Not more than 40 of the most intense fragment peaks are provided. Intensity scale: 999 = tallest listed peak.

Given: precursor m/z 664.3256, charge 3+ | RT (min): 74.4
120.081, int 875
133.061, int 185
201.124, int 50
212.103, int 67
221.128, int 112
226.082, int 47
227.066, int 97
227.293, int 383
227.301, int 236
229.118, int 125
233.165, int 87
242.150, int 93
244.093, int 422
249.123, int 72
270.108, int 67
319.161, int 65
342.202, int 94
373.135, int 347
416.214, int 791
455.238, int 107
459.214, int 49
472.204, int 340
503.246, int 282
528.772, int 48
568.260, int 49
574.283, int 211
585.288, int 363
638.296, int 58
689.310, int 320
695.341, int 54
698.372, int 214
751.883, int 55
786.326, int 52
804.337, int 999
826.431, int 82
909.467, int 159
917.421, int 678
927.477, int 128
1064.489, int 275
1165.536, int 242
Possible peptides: {"DQEVLLQTFLDDASPGDK": "firm"}
PTMs: none
Elemental formula: C86H135N21O33
Calculated monoisotopic mass: 1989.9531 Da
Error: +0.9 ppm
Bonds covered: 14 of 17
Source protein: Apolipoprotein B-100 (APOB, P04114)
Measured neutral mass: 1989.955 Da
Stretches of unproven order: D1-Q2, G16-K18
Ions assigned:
120.081, int 875 Imm-F
133.061, int 185 unknown
201.124, int 50 EV-CO internal
212.103, int 67 unknown
221.128, int 112 TF-CO internal
226.082, int 47 b2-H2O
227.066, int 97 b2-NH3
227.293, int 383 unknown
227.301, int 236 unknown
229.118, int 125 EV internal
233.165, int 87 unknown
242.150, int 93 LQ internal
244.093, int 422 b2
249.123, int 72 TF internal
270.108, int 67 PGD internal
319.161, int 65 y3
342.202, int 94 EVL internal
373.135, int 347 b3
416.214, int 791 y4
455.238, int 107 unknown
459.214, int 49 y9 2+
472.204, int 340 b4
503.246, int 282 y5
528.772, int 48 unknown
568.260, int 49 b5-NH3
574.283, int 211 y6
585.288, int 363 b5
638.296, int 58 y12-H2O 2+
689.310, int 320 y7
695.341, int 54 unknown
698.372, int 214 b6
751.883, int 55 unknown
786.326, int 52 y8-H2O
804.337, int 999 y8
826.431, int 82 b7
909.467, int 159 b8-H2O
917.421, int 678 y9
927.477, int 128 b8
1064.489, int 275 y10
1165.536, int 242 y11

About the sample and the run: Material from Homo sapiens was analysed. Digestion enzyme: trypsin. Instrument used: Orbitrap Exploris 480. Fragmentation used: HCD.